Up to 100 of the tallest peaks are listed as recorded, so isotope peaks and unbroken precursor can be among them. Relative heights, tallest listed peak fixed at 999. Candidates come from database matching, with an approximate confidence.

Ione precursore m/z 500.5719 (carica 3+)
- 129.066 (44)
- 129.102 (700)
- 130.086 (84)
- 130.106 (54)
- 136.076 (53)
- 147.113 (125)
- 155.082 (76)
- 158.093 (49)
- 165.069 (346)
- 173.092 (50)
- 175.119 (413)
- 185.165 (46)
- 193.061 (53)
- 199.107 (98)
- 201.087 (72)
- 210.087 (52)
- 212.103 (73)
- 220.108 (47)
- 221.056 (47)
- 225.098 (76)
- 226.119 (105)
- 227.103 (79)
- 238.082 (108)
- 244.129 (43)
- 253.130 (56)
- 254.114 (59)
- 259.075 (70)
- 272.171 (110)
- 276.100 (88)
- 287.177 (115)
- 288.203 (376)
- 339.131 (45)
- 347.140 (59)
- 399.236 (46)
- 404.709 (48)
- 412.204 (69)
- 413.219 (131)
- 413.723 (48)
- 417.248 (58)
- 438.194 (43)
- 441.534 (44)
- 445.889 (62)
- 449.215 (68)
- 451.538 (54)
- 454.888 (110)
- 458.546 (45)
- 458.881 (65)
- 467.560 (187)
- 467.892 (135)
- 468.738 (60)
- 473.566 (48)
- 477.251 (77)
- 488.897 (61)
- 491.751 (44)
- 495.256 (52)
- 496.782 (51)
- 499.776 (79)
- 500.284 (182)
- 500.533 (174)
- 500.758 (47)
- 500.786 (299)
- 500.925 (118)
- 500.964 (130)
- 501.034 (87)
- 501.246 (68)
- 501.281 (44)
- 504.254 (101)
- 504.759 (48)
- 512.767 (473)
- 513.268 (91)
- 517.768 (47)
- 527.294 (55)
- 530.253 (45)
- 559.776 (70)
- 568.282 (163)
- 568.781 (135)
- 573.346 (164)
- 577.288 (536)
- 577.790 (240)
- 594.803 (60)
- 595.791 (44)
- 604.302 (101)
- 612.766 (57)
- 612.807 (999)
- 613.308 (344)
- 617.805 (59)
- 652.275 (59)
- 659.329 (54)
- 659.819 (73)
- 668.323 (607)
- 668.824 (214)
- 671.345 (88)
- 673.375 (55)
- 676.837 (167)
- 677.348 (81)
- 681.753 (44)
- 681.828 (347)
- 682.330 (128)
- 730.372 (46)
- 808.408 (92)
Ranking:
#1 M(ox)QAEAQHDRELR (prob. 99%)
Modified residues: oxidation on M1 | Formula: C59H98N22O22S | Protein: Serine/threonine-protein kinase TAO1 (TAOK1, Q7L7X3) | Order taken from the database: H7-D8
Peak labels:
y1-NH3+ 158.093
internal-AE-CO 173.092
y1+ 175.119
internal-AE 201.087
b2-CH4SO+ 212.103
b2-NH3+ 259.075
b2+ 276.100
y4++ 287.177
y2+ 288.203
b3+ 347.140
y3-H2O+ 399.236
y6-NH3++ 404.709
y6++ 413.219
y6++ 13C 413.723
y3+ 417.248
y7-NH3++ 468.738
y7++ 477.251
y8-NH3++ 504.254
y8-NH3++ 13C 504.759
y8++ 512.767
y8++ 13C 513.268
y9-H2O++ 568.282
y9-H2O++ 13C 568.781
y4+ 573.346
y9++ 577.288
y9++ 13C 577.790
y10++ 612.807
y10++ 13C 613.308
y11-NH3++ 668.323
y11-NH3++ 13C 668.824
y5-NH3+ 671.345
y11++ 676.837
y6-NH3+ 808.408

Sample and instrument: The specimen is from Homo sapiens. The sample: clinical group: histologically normal; time: fetal; material: gut; extract: basic reversed-phase peptide fractionation; method: basic reversed-phase fractionation, LTQ Orbitrap Elite; fraction: 08. The peptides result from digestion with trypsin. Which fragmentation method? HCD.